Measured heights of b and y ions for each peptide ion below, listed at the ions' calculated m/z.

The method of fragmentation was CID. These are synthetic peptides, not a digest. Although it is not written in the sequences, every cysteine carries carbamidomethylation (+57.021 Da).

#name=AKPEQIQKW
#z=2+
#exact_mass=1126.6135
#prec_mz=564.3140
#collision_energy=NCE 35
#m/z	INTENSITY	Annotation
200.139	19	b2
205.097	5	y1
333.192	8	y2
426.235	2	b4
461.251	3	y3
462.269	14	b8(2+)
464.748	47	y7(2+)
528.795	4	y8(2+)
554.293	9	b5
574.335	2	y4
667.377	5	b6
702.393	5	y5
795.436	14	b7
831.436	1	y6
923.531	12	b8
928.489	100	y7
//

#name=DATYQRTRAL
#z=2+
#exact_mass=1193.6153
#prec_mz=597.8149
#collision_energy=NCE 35
#m/z	INTENSITY	Annotation
288.119	1	b3
359.240	1	y3
460.288	5	y4
496.749	10	b8(2+)
504.783	2	y8(2+)
532.268	4	b9(2+)
540.301	100	y9(2+)
579.241	2	b5
735.342	2	b6
//

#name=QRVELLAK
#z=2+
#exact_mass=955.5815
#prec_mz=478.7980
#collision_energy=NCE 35
#m/z	INTENSITY	Annotation
147.113	19	y1
218.150	42	y2
285.167	5	b2
313.685	5	b5(2+)
331.234	14	y3
370.227	9	b6(2+)
384.235	2	b3
405.745	9	b7(2+)
414.769	5	y7(2+)
444.318	35	y4
513.278	35	b4
573.361	5	y5
626.362	33	b5
672.429	9	y6
739.446	86	b6
810.483	100	b7
828.530	14	y7
//

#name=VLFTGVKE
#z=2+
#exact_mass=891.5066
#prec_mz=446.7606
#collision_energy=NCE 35
#m/z	INTENSITY	Annotation
148.060	4	y1
213.160	34	b2
276.155	10	y2
340.684	7	y6(2+)
360.228	6	b3
373.234	4	b7(2+)
375.224	2	y3
397.226	7	y7(2+)
432.245	20	y4
461.276	4	b4
518.297	2	b5
533.293	18	y5
617.366	10	b6
680.361	100	y6
745.461	10	b7
793.445	6	y7
//

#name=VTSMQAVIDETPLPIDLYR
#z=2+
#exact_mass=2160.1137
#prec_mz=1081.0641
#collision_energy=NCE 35
#m/z	INTENSITY	Annotation
338.182	4	y2
451.266	7	y3
547.254	3	b5
566.293	10	y4
618.292	5	b6
679.377	1	y5
717.360	10	b7
776.430	62	y6
830.444	13	b8
871.970	5	y15(2+)
889.514	5	y7
945.471	14	b9
986.567	100	y8
1031.530	2	y18(2+)
1074.514	1	b10
1087.615	16	y9
1175.561	27	b11
1216.657	17	y10
1331.684	58	y11
1385.698	27	b13
1444.768	44	y12
1543.837	13	y13
1595.835	6	b15
1614.874	7	y14
1710.862	2	b16
1742.932	2	y15
1823.946	5	b17
1987.009	4	b18
//

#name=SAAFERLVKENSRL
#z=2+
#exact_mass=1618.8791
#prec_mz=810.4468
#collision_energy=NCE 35
#m/z	INTENSITY	Annotation
489.278	26	y4
501.790	15	b9(2+)
557.838	41	y9(2+)
618.321	11	y5
662.326	15	b6
731.412	11	y12(2+)
744.900	100	b13(2+)
746.416	56	y6
766.931	4	y13(2+)
775.410	7	b7
845.484	15	y7
874.478	19	b8
958.568	19	y8
1002.573	15	b9
1114.669	7	y9
1131.616	22	b10
1245.659	4	b11
//

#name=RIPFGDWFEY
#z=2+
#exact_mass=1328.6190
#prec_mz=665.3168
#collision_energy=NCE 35
#m/z	INTENSITY	Annotation
270.192	16	b2
311.124	7	y2
458.192	6	y3
510.259	7	b8(2+)
514.314	8	b4
574.780	100	b9(2+)
644.271	23	y4
686.362	8	b6
816.320	2	y6
872.441	15	b7
963.388	2	y7
1019.510	21	b8
1060.441	20	y8
1148.552	28	b9
//

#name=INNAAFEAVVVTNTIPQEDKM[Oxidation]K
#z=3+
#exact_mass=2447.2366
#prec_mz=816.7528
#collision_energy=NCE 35
#m/z	INTENSITY	Annotation
342.177	4	b3
397.689	2	y6(2+)
413.214	8	b4
422.243	3	y3
446.216	4	y7(2+)
484.251	7	b5
502.758	2	y8(2+)
537.270	1	y4
553.282	1	y9(2+)
610.303	4	y10(2+)
631.320	3	b6
660.827	4	y11(2+)
666.313	3	y5
710.361	9	y12(2+)
759.895	8	y13(2+)
760.362	9	b7
794.371	7	y6
809.429	17	y14(2+)
831.400	2	b8
844.948	15	y15(2+)
891.424	11	y7
909.469	30	y16(2+)
930.468	3	b9
983.004	73	y17(2+)
1004.508	3	y8
1018.522	100	y18(2+)
1029.536	1	b10
1054.041	31	y19(2+)
1078.055	2	b20(2+)
1105.556	2	y9
1111.062	75	y20(2+)
1128.605	1	b11
1151.573	4	b21(2+)
1168.084	14	y21(2+)
1229.652	1	b12
//

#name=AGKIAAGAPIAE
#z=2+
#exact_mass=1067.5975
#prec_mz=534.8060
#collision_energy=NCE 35
#m/z	INTENSITY	Annotation
219.098	20	y2
257.161	4	b3
332.182	2	y3
369.219	4	b9(2+)
370.245	6	b4
425.761	16	b10(2+)
429.234	100	y4
441.282	37	b5
461.279	31	b11(2+)
470.777	4	y10(2+)
499.287	3	y11(2+)
500.271	16	y5
512.319	47	b6
557.293	23	y6
569.341	14	b7
628.330	35	y7
640.378	97	b8
699.367	12	y8
737.430	5	b9
812.451	6	y9
850.515	51	b10
921.552	25	b11
//

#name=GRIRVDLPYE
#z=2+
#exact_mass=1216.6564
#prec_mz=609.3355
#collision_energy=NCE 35
#m/z	INTENSITY	Annotation
214.130	2	b2
291.695	2	b5(2+)
311.124	15	y2
327.214	1	b3
349.209	98	b6(2+)
405.751	20	b7(2+)
408.177	47	y3
446.232	3	y7(2+)
454.277	10	b8(2+)
483.315	6	b4
502.774	1	y8(2+)
521.261	100	y4
535.809	28	b9(2+)
580.825	1	y9(2+)
582.383	5	b5
697.410	99	b6
810.494	30	b7
891.457	2	y7
907.547	1	b8
1004.541	7	y8
1070.611	2	b9
//

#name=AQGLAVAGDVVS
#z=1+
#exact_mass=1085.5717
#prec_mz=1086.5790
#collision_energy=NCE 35
#m/z	INTENSITY	Annotation
370.208	9	b4
441.246	18	b5
540.314	32	b6
547.272	23	y6
611.351	14	b7
646.341	14	y7
668.373	18	b8
783.400	100	b9
830.462	5	y9
882.468	91	b10
887.483	9	y10
981.536	73	b11
//

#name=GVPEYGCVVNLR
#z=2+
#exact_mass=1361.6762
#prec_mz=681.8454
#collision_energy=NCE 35
#m/z	INTENSITY	Annotation
402.246	2	y3
501.314	1	y4
546.256	2	b5
603.800	100	y10(2+)
653.335	1	y11(2+)
817.435	4	y7
961.445	2	b9
980.498	2	y8
1206.594	1	y10
//